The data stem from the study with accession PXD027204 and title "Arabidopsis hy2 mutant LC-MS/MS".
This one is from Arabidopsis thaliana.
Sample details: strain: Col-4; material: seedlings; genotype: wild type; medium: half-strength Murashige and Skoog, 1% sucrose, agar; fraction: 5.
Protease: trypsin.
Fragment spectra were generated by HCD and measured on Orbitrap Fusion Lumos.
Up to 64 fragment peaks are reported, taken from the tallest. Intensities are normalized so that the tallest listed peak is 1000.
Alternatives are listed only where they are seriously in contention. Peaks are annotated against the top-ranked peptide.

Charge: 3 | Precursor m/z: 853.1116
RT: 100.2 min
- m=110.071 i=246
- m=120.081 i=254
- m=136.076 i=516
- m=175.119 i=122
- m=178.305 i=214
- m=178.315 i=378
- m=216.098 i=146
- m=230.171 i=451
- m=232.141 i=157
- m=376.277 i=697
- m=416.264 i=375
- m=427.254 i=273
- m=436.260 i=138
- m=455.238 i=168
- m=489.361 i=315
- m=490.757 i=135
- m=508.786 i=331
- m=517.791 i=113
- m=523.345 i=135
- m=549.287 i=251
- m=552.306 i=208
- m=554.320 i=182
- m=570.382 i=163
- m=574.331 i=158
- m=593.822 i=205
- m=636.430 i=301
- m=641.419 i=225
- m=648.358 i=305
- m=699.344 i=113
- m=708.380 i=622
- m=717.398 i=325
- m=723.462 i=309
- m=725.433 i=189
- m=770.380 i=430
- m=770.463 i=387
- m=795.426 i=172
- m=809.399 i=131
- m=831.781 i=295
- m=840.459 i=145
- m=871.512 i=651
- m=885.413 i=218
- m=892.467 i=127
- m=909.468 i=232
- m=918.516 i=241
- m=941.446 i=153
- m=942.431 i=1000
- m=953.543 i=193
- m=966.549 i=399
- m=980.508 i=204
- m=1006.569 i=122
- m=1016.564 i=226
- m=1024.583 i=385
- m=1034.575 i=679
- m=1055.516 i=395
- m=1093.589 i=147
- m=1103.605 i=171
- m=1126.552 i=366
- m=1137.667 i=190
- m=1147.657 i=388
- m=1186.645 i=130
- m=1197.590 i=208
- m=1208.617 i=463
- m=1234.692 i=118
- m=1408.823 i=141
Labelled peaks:
imm(H) 110.071
imm(F) 120.081
tag ion 230.171
y1 376.277
y2 489.361
b3 549.287
y7^2 552.306
y3 636.430
b4 648.358
y4 723.462
b5 795.426
precursor-CH4SO^3 831.781
b6 909.468
y6 966.549
b7 980.508
b8 1093.589
y7 1103.605
y8-CH4SO 1186.645
b9 1208.617
Call: (tmt)-GFDVFNALDVM(ox)HNESFLK(tmt), high, 99%
PTMs: a TMT 6/10/11-plex tag on the N-terminus, oxidation on M11 and a TMT 6/10/11-plex tag on K18
Precursor error: +1.6 ppm
Matched intensity: 31%
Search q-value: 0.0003
Protein match: Glycylpeptide N-tetradecanoyltransferase 1 (NMT1, Q9LTR9)
Neutral mass: 2556.313 Da
Residues the ladder does not order: G1-D3, V10-M11, N13-E14